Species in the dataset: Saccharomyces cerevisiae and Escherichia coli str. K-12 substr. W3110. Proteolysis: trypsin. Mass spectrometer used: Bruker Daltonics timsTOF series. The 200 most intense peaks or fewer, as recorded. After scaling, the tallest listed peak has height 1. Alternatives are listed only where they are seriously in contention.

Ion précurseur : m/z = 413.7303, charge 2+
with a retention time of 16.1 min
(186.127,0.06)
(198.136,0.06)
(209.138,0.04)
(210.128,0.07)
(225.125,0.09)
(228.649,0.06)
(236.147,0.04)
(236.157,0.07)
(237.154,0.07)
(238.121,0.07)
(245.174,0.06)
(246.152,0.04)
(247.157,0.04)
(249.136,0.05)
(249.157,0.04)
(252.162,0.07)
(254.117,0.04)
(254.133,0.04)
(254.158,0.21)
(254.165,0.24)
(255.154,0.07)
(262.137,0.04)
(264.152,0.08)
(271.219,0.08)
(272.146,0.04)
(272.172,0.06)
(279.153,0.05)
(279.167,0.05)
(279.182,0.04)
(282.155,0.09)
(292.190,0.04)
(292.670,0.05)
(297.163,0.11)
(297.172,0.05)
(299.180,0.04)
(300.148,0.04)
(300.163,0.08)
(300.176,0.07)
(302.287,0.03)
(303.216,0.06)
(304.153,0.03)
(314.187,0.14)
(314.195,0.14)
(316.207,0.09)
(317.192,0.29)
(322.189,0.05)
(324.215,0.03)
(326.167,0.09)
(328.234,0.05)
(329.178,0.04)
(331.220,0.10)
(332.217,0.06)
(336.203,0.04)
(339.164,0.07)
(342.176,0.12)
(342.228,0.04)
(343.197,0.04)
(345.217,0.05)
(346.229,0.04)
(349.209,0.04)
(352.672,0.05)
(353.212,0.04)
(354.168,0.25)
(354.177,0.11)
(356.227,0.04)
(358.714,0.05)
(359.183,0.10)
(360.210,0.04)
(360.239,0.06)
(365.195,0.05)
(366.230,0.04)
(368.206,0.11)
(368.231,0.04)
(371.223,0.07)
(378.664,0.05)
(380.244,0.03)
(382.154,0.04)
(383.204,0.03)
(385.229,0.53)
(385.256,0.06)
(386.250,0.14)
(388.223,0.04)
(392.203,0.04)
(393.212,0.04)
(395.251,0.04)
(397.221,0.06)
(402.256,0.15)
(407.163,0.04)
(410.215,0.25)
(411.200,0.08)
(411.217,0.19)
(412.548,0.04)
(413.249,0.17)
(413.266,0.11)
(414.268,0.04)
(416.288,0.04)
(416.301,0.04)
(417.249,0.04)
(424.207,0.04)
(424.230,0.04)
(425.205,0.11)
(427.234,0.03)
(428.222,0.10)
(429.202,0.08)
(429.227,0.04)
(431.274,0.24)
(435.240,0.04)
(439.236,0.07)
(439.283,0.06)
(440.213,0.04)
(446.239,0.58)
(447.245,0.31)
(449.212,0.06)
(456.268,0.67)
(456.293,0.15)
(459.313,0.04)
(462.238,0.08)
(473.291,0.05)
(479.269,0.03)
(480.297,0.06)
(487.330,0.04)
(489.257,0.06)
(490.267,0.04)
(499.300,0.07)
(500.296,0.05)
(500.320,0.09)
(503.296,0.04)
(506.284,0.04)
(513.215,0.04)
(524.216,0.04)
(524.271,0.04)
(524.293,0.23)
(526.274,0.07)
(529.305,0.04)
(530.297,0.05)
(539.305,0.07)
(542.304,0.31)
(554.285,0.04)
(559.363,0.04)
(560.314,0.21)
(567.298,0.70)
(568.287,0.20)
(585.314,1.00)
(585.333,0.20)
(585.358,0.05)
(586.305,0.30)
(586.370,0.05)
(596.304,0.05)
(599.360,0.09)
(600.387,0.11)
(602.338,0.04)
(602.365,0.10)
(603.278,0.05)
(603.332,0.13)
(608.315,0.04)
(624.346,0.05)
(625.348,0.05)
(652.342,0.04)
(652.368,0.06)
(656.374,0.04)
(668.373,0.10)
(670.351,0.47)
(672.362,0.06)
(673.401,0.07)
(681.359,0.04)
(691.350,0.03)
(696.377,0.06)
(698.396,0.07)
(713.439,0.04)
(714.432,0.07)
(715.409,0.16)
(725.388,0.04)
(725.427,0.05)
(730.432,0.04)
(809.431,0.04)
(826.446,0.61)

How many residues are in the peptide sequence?
Number of residues: 7.

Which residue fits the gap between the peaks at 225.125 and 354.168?
The gap equals 129.043 and corresponds to glutamate (E), which has a residue mass of 129.043.

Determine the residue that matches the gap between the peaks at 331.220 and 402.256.
The step is 71.036; alanine (A) has residue mass 71.037 and matches it.

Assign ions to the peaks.
331.220 y2 | 402.256 y3 | 473.291 y4 | 237.154 y4++ | 602.338 y5 | 715.409 y6 | 225.125 b2 | 354.168 b3 | 425.205 b4 | 652.342 b6 | 314.195 y2-NH3 | 385.229 y3-NH3 | 456.268 y4-NH3 | 585.314 y5-NH3 | 292.670 y5-H2O++ | 698.396 y6-NH3 | 349.209 y6-H2O++ | 326.167 a3 | 624.346 a6

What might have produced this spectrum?
* [-17.0265]-QIEAARR, almost certain

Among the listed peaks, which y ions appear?
y2, y3, y4, y5 and y6.

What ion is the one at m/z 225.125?
Peak at m/z 225.125, assigned b2: the first 2 residues (QI), charge 1+.